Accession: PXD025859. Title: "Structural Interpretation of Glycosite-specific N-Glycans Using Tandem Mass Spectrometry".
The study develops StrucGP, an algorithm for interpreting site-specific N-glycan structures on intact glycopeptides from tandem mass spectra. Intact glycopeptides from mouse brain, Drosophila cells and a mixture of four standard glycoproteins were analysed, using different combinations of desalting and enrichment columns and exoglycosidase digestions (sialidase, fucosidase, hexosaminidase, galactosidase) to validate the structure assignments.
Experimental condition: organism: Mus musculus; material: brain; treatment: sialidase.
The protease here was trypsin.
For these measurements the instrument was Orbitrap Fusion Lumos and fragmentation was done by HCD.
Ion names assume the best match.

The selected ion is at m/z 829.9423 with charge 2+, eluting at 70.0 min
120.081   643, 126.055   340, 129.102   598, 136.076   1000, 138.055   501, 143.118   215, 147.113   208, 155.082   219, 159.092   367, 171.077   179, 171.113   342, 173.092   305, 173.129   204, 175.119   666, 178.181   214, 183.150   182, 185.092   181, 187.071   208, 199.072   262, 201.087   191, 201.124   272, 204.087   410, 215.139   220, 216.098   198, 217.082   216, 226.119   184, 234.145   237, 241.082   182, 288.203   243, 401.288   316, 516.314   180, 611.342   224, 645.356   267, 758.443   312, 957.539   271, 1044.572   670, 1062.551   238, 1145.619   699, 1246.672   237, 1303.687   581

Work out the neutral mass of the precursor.
1657.870 Da [(m/z − 1.00728) × 2].

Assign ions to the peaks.
175.119 y1+, 288.203 y2+, 401.288 y3+, 516.314 y4+, 957.539 y8+, 1044.572 y9+, 1145.619 y10+, 1246.672 y11+, 1303.687 y12+, 171.113 b2+, 143.118 a2+

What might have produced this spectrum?
IGGQGTTSEAIQDIIR
Reliability: firm, 99%
Next best: none

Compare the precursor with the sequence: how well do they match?
Expected m/z 829.9390; deviation +3.9 ppm.

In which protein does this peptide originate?
Isocitrate dehydrogenase [NAD] subunit gamma, mitochondrial (IDH3G, Q58CP0, Bos taurus), residues 365 to 380.

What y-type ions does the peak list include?
y1, y2, y3, y4, y8, y9, y10, y11 and y12.